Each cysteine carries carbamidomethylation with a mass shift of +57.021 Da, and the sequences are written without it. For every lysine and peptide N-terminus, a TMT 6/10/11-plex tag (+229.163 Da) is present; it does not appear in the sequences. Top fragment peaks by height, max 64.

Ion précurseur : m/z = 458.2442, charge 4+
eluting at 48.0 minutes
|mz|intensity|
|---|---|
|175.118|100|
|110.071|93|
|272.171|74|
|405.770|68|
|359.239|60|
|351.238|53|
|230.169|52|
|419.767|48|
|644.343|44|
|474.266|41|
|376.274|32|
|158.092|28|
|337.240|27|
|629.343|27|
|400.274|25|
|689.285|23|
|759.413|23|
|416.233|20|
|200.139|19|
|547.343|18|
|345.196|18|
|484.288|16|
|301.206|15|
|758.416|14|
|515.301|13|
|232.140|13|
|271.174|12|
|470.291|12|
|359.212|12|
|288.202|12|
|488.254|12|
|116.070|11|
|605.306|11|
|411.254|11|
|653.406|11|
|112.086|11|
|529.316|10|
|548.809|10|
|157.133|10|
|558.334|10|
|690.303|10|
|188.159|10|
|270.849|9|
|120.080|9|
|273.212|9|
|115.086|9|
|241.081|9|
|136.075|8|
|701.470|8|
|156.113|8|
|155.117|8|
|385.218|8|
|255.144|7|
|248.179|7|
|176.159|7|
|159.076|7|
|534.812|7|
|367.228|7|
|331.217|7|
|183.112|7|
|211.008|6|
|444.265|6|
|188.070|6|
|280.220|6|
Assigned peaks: 175.118 = y1 +R; 288.202 = y2 +L; 359.239 = y3 +A; 474.266 = y4 +N(deam); 605.306 = y5 +M; 701.470 = b2 +KN; 351.238 = b2++; 419.767 = b3++ +H; 484.288 = b4++ +E; 548.809 = b5++ +E; 158.092 = y1-NH3; 271.174 = y2-NH3; 411.254 = b3-NH3++; 110.071 = imm(H); 112.086 = imm(R-NH3); 230.169 = cleaved tag
ID: KNHEEEMN(deam)ALR
Conf.: 99%
Molecular formula: C71[13C]8H130N20[15N]2O25S; Monoisotopic mass: 1828.9507 Da; Mass error: -1.7 ppm; Explained intensity: 43%; Backbone bonds with an ion: 9 of 10; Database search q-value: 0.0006; Residues the ladder does not order: K1-N2

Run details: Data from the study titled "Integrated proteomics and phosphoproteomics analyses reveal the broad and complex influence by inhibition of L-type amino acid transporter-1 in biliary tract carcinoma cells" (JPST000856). Organism: Homo sapiens. Recorded for this sample: strain: KKU-213; material: biliary tract cancer cells; extract: whole proteome. Protease: trypsin. Analysis was carried out on Q Exactive.